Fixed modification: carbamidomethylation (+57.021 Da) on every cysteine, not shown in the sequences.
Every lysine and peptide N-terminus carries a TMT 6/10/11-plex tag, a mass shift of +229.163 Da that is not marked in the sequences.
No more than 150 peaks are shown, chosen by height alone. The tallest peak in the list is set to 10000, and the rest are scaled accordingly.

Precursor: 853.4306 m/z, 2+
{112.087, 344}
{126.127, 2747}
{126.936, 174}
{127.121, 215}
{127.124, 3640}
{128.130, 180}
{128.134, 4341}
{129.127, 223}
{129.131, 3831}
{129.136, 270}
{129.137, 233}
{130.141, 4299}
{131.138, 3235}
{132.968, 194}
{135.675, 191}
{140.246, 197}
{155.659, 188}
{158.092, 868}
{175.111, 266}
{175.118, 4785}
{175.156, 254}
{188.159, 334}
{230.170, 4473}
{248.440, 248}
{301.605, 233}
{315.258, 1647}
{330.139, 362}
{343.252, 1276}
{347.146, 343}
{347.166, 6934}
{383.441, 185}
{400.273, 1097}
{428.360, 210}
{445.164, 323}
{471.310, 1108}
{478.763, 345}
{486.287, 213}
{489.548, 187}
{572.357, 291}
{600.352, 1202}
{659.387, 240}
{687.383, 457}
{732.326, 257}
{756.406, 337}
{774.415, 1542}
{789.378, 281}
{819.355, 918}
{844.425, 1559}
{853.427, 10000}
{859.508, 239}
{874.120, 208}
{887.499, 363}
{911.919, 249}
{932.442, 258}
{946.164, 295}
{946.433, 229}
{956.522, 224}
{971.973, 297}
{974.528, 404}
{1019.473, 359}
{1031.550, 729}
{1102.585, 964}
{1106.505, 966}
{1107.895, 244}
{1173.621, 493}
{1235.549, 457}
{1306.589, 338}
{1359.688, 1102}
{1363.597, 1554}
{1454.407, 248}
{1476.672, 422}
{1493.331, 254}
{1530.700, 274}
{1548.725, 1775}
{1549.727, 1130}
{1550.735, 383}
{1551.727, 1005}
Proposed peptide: LGAESSISGAAADGDR, 99%
Modifications: only the fixed ones; Calculated monoisotopic mass: 1704.8481 Da; Error: -0.9 ppm; Bonds covered: 13 of 15; Protein: Uncharacterized protein (CHLRE_01g018750v5, A0A2K3E5X0); Residues: 236-251; Taxon: Chlamydomonas reinhardtii
Explained peaks: immonium R-NH3 = 112.087; tag reporter = 126.127; tag reporter = 127.121; tag reporter = 127.124; tag reporter = 128.130; tag reporter = 128.134; tag reporter = 129.127; tag reporter = 129.131; tag reporter = 129.136; tag reporter = 129.137; tag reporter = 130.141; tag reporter = 131.138; y1-NH3+ = 158.092; y1+ = 175.118; intact tag = 230.170; a1+ = 315.258; y3-NH3+ = 330.139; b1+ = 343.252; y3+ = 347.166; b2+ = 400.273; y4-NH3+ = 445.164; b3+ = 471.310; a4+ = 572.357; b4+ = 600.352; a5+ = 659.387; b5+ = 687.383; y8+ = 732.326; b6-H2O+ = 756.406; b6+ = 774.415; y9+ = 819.355; p-H2O++ = 844.425; p++ = 853.427; a7+ = 859.508; b7+ = 887.499; y10+ = 932.442; b8-H2O+ = 956.522; b8+ = 974.528; y11+ = 1019.473; b9+ = 1031.550; b10+ = 1102.585; y12+ = 1106.505; b11+ = 1173.621; y13+ = 1235.549; y14+ = 1306.589; b13+ = 1359.688; y15+ = 1363.597

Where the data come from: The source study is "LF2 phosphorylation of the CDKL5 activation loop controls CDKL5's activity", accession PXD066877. The sample was prepared from Chlamydomonas reinhardtii. Sample conditions: method: TMT 6-plex, Q Exactive Plus. Cleaved with trypsin. For these spectra the fragmentation method was HCD.